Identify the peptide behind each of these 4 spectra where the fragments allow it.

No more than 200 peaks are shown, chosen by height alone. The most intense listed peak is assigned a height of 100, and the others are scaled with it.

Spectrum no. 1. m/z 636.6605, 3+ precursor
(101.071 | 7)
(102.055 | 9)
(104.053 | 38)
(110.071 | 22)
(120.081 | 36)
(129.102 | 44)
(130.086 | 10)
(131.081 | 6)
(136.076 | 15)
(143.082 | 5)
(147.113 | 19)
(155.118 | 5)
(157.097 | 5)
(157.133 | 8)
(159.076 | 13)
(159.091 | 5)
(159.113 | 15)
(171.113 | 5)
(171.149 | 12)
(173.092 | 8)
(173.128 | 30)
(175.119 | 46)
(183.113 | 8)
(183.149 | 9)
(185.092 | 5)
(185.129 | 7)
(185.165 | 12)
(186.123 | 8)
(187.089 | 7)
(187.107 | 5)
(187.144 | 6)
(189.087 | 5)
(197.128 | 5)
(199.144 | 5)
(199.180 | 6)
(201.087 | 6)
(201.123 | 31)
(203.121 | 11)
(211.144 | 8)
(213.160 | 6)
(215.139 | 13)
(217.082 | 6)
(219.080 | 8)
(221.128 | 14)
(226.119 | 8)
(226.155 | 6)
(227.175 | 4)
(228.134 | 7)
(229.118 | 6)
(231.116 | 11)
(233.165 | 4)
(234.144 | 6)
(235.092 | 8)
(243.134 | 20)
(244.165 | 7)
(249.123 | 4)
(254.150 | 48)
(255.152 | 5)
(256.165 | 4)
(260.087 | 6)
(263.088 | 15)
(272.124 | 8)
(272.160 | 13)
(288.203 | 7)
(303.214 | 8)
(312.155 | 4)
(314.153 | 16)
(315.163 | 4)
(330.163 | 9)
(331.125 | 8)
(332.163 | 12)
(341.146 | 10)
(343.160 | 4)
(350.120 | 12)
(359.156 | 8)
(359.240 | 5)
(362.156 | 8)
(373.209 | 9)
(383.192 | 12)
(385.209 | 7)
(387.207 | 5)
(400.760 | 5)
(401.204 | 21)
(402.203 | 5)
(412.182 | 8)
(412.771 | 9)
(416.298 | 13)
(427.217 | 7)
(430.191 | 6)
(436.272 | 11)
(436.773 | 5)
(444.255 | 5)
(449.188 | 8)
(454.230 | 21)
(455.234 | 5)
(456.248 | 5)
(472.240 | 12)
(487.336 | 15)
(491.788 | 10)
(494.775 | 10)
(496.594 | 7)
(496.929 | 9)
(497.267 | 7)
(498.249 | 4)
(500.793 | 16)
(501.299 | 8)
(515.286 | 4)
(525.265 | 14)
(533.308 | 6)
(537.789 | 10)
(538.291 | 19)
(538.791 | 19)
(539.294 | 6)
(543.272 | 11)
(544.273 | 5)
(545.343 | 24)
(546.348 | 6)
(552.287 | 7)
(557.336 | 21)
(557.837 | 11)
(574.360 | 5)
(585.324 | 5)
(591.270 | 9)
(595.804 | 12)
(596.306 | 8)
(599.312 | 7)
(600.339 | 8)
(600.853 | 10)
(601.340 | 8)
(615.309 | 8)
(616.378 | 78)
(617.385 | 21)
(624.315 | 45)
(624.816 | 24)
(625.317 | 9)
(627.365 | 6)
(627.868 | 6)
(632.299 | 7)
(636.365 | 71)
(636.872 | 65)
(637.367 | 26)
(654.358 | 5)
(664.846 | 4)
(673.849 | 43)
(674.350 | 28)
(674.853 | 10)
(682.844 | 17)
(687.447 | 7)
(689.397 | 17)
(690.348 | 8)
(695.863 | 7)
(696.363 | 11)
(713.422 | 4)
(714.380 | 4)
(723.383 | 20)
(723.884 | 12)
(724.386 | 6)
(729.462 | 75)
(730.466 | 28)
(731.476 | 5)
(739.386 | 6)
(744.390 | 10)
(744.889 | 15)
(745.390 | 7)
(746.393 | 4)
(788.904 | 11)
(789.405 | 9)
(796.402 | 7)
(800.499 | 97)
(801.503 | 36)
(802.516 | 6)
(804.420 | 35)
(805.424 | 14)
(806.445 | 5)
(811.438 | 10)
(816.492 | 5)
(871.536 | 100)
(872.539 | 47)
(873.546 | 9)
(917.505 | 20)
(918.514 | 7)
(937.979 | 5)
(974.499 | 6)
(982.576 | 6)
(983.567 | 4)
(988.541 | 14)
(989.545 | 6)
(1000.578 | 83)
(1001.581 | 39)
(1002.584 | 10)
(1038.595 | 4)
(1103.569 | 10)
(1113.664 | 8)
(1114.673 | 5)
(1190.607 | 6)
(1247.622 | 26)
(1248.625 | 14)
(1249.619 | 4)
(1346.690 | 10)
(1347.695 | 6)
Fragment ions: 175.119 (y1 +R), 288.203 (y2 +I), 359.240 (y3 +A), 487.336 (y4 +K), 689.397 (y6 +SD), 804.420 (y7 +D), 917.505 (y8 +L), 988.541 (y9 +A), 494.775 (y9^2), 1103.569 (y10 +D), 552.287 (y10^2), 1190.607 (y11 +S), 595.804 (y11^2), 1247.622 (y12 +G), 624.315 (y12^2), 1346.690 (y13 +V), 673.849 (y13^2), 723.383 (y14^2 +V), 788.904 (y15^2 +M), 201.123 (b2 +LS), 332.163 (b3 +M), 615.309 (y12-18^2), 664.846 (y13-18^2), 714.380 (y14-18^2), 183.113 (b2-18), 314.153 (b3-18), 173.128 (a2), 256.165 (internal-VVG), 260.087 (internal-GSD), 331.125 (internal-GSDA), 350.120 (internal-SMM), 359.156 (internal-VGSD), 362.156 (internal-MMV), 387.207 (internal-MVVG), 449.188 (internal-SMMV), 104.053 (Imm-M), 596.306 (y11^2 iso1), 624.816 (y12^2 iso1), 625.317 (y12^2 iso2), 674.350 (y13^2 iso1), 674.853 (y13^2 iso2), 723.884 (y14^2 iso1), 724.386 (y14^2 iso2), 789.405 (y15^2 iso1), 805.424 (y7 iso1), 918.514 (y8 iso1), 989.545 (y9 iso1), 1248.625 (y12 iso1), 1249.619 (y12 iso2), 1347.695 (y13 iso1)
Proposed sequence: LSMMVVGSDALDSDKAIR (confidence 99%)
Modified residues: none
From protein: Acyl protein synthase/acyl-CoA reductase RfbN (VC_0251, Q9KV99)
Organism: Vibrio cholerae

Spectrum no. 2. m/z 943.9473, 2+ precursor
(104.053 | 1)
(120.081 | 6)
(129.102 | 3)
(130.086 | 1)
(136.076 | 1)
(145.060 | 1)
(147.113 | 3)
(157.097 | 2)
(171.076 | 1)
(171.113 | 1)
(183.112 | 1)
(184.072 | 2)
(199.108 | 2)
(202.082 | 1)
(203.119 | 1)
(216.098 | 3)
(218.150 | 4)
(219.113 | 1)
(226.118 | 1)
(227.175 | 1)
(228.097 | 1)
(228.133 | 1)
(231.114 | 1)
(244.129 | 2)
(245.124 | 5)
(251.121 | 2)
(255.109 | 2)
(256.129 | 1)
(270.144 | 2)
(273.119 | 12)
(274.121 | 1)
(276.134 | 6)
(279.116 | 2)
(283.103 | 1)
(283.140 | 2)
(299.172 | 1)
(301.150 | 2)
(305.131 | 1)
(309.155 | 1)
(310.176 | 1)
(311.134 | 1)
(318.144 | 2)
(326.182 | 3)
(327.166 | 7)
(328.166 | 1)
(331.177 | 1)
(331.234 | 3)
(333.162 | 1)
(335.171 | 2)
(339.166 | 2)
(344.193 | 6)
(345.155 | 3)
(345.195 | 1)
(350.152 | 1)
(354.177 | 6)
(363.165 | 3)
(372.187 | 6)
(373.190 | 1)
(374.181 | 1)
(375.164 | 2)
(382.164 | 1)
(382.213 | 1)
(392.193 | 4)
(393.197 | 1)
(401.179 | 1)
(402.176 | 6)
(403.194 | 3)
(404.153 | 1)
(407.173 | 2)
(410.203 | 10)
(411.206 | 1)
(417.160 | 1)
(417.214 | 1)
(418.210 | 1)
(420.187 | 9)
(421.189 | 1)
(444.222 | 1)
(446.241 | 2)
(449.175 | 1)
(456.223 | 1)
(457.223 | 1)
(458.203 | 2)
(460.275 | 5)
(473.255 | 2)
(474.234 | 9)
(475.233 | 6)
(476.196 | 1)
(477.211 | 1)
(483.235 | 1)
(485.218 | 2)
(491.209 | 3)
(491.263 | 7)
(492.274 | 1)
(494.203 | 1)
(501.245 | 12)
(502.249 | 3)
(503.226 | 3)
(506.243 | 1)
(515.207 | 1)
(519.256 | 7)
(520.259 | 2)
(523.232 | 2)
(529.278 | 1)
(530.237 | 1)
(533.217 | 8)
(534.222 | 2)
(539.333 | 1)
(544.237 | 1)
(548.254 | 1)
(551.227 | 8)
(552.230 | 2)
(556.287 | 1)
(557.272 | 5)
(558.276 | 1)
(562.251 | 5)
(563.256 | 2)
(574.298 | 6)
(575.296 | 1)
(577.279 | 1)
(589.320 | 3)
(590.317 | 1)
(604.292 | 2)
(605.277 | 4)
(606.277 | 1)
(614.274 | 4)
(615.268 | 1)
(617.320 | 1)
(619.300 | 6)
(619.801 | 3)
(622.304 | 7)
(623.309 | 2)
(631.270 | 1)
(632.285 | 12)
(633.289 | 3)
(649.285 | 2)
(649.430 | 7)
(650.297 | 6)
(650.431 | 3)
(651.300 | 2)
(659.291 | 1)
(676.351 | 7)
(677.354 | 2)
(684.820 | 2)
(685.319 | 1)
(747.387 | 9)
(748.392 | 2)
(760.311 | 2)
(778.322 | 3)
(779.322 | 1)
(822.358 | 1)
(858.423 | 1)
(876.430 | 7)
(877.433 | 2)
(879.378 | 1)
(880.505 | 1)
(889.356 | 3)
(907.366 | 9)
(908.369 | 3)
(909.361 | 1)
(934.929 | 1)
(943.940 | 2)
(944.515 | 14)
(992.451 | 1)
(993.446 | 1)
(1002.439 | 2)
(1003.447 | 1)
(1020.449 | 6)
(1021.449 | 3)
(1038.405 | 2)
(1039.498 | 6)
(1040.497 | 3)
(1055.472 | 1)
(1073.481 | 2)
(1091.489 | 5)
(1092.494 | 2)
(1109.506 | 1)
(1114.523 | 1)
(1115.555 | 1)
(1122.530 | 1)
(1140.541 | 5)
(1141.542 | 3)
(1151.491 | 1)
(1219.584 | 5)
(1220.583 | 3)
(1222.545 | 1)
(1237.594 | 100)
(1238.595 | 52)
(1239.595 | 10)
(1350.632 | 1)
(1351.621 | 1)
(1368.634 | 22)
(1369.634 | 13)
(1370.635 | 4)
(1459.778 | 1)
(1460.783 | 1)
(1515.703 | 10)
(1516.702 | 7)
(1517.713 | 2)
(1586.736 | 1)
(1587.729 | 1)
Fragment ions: 147.113 (y1 +K), 218.150 (y2 +A), 331.234 (y3 +L), 460.275 (y4 +E), 589.320 (y5 +E), 676.351 (y6 +S), 747.387 (y7 +A), 876.430 (y8 +E), 1039.498 (y9 +Y), 1140.541 (y10 +T), 1237.594 (y11 +P), 619.300 (y11^2), 1368.634 (y12 +M), 684.820 (y12^2), 1515.703 (y13 +F), 1586.736 (y14 +A), 157.097 (b2 +VG), 244.129 (b3 +S), 301.150 (b4 +G), 372.187 (b5 +A), 519.256 (b6 +F), 650.297 (b7 +M), 130.086 (y1-17), 858.423 (y8-18), 1122.530 (y10-18), 1219.584 (y11-18), 1350.632 (y12-18), 226.118 (b3-18), 283.140 (b4-18), 354.177 (b5-18), 501.245 (b6-18), 632.285 (b7-18), 129.102 (a2), 344.193 (a5), 491.263 (a6), 622.304 (a7), 943.940 (precursor^2), 145.060 (internal-GS), 171.113 (internal-PT-28), 184.072 (internal-GSG-18), 199.108 (internal-PT), 202.082 (internal-GSG), 216.098 (internal-SGA), 219.113 (internal-AF), 251.121 (internal-FM-28), 273.119 (internal-GSGA), 276.134 (internal-GAF), 279.116 (internal-FM), 350.152 (internal-AFM), 363.165 (internal-SGAF), 407.173 (internal-GAFM), 417.160 (internal-EASE), 562.251 (internal-PTYEA), 649.285 (internal-PTYEAS), 104.053 (Imm-M), 120.081 (Imm-F), 136.076 (Imm-Y), 274.121 (internal-GSGA iso1), 345.195 (a5 iso1), 373.190 (b5 iso1), 502.249 (b6-18 iso1), 520.259 (b6 iso1), 563.256 (internal-PTYEA iso1), 619.801 (y11^2 iso1), 623.309 (a7 iso1), 633.289 (b7-18 iso1), 651.300 (b7 iso1), 677.354 (y6 iso1), 685.319 (y12^2 iso1), 748.392 (y7 iso1), 877.433 (y8 iso1), 1040.497 (y9 iso1), 1141.542 (y10 iso1), 1220.583 (y11-18 iso1), 1238.595 (y11 iso1), 1239.595 (y11 iso2), 1369.634 (y12 iso1), 1370.635 (y12 iso2), 1516.702 (y13 iso1), 1517.713 (y13 iso2), 1587.729 (y14 iso1)
Proposed sequence: VGSGAFMPTYEASEELAK (confidence 99%)
Modified residues: none
From protein: Thymidine phosphorylase (deoA, Q9KPL8)
Organism: Vibrio cholerae

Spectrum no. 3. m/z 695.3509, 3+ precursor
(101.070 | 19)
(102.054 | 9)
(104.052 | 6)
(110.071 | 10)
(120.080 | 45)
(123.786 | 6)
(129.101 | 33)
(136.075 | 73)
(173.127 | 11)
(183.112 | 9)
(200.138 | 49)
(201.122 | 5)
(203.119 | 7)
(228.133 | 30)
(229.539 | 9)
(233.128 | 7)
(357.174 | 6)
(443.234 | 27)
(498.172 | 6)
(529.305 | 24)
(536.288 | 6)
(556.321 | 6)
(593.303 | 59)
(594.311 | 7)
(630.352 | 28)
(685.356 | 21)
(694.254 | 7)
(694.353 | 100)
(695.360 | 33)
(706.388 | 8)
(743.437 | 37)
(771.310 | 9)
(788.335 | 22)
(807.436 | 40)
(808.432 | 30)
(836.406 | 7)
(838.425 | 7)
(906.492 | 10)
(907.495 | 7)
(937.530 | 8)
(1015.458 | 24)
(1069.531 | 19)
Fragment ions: 536.288 (y4), 593.303 (y5 +G), 807.436 (y7 +LT), 906.492 (y8 +V), 228.133 (b2 +NL), 788.335 (b7), 1015.458 (b9 +VQ), 529.305 (y5-64), 630.352 (y6-64), 743.437 (y7-64), 771.310 (b7-17), 200.138 (a2), 173.127 (internal-LS-28), 183.112 (internal-LS-18), 201.122 (internal-LS), 357.174 (internal-QEV), 101.070 (Imm-Q), 102.054 (Imm-E), 104.052 (Imm-M), 136.075 (Imm-Y), 594.311 (y5 iso1), 907.495 (y8 iso1)
Proposed sequence: NLSSEQEVQYVLTGTM(ox)LR (confidence 90%)
Modified residues: oxidation on M16
From protein: FlgO domain-containing protein (VC_2207, Q9KQ00)
Organism: Vibrio cholerae

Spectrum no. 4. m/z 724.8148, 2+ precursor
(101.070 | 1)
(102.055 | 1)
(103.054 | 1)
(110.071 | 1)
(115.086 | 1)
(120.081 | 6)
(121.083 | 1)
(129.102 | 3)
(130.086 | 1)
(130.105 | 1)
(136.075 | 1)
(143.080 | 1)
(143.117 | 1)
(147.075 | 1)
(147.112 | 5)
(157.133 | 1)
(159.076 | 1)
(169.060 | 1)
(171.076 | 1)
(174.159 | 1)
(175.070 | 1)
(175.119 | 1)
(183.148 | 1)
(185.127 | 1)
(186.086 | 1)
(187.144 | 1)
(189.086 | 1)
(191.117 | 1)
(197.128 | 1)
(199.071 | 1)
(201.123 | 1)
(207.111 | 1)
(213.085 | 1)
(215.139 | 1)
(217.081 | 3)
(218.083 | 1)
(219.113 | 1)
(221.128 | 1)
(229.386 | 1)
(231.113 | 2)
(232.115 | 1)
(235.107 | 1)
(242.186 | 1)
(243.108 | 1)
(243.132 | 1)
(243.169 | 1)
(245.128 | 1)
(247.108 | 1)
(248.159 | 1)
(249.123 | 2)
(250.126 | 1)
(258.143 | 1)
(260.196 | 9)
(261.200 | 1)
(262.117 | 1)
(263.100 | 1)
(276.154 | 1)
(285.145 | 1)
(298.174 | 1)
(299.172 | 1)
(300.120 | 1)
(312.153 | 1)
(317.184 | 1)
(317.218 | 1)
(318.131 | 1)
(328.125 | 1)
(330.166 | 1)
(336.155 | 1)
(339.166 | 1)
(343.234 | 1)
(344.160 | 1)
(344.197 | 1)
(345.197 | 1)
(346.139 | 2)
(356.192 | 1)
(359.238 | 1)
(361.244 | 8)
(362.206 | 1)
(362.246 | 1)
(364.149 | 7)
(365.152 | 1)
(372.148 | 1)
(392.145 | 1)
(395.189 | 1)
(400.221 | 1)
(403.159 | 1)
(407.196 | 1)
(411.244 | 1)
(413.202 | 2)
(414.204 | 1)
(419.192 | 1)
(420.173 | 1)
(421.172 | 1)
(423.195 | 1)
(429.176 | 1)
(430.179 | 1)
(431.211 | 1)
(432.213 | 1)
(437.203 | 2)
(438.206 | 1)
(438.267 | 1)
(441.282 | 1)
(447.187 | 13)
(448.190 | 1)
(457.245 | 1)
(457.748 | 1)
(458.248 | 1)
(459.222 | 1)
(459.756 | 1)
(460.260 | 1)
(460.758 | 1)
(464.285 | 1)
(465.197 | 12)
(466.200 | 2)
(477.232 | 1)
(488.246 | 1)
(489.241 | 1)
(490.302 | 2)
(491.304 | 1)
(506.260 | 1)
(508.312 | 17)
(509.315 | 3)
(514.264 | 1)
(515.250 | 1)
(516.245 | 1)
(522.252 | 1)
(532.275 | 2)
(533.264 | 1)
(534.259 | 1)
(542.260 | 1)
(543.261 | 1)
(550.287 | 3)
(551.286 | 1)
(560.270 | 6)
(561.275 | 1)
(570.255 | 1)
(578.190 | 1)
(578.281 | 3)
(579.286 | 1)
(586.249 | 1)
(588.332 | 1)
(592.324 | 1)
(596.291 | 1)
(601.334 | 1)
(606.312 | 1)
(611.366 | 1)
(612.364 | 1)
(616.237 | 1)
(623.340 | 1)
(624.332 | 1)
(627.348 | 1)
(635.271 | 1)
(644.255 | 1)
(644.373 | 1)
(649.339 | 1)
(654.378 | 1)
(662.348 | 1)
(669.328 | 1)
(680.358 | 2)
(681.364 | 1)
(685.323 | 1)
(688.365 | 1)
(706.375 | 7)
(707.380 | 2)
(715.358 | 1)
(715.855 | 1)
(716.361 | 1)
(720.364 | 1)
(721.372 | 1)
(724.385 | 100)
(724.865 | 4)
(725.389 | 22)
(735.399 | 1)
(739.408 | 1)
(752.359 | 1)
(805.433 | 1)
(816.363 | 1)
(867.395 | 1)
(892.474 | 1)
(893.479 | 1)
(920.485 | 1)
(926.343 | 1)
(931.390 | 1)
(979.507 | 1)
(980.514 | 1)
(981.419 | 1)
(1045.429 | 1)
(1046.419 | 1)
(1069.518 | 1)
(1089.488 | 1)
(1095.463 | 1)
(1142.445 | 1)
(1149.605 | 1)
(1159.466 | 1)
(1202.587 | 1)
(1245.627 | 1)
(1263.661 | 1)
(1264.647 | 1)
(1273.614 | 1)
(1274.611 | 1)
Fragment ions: 147.112 (y1 +K), 276.154 (y2 +E), 407.196 (y3 +M), 570.255 (y4 +Y), 669.328 (y5 +V), 816.363 (y6 +M(ox)), 931.390 (y7 +D), 1045.429 (y8 +N), 1159.466 (y9 +N), 143.080 (b2 +AA), 129.102 (y1-18), 130.086 (y1-17), 258.143 (y2-18), 752.359 (y6-64), 867.395 (y7-64), 1142.445 (y9-17), 616.237 (b6-17), 115.086 (a2), 102.055 (Imm-E), 120.081 (Imm-F), 136.075 (Imm-Y), 121.083 (Imm-F iso1), 130.105 (y1-18 iso1)
Proposed sequence: AAFNNDM(ox)VYMEK (confidence 60%); AAFNNDMVYM(ox)EK (confidence 25%)
From protein: Biotin carboxylase (VC_0295, Q9KV62)
Organism: Vibrio cholerae

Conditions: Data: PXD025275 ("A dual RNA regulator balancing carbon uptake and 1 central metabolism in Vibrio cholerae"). The sample under study is from Vibrio cholerae O1 biovar El Tor str. N16961. Sample conditions: material: cell lysate immunoprecipitate; genotype: wild type with empty vector control; treatment: anti-FLAG pull-down; medium: LB; time: mid-log phase. Digested with trypsin. Acquisition details: instrument Q Exactive Plus, fragmentation HCD.